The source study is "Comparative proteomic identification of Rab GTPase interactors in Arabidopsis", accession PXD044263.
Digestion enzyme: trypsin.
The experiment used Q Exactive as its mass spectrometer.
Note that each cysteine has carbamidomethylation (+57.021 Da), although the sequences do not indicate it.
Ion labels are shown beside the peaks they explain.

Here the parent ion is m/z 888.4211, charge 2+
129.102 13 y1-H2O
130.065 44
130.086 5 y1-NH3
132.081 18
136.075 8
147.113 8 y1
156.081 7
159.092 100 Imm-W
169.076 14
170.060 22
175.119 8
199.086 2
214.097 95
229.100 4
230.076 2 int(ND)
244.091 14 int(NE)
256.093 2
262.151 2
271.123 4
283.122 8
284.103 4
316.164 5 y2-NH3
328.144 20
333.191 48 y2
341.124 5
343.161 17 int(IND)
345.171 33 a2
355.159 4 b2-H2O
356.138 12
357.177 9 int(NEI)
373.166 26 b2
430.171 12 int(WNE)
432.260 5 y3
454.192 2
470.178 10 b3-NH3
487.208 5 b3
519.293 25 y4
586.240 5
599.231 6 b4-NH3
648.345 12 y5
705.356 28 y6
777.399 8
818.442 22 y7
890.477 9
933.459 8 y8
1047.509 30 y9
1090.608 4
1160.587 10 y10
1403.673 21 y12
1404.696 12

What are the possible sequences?
WWNEINDLGESVWK [firm, 99%]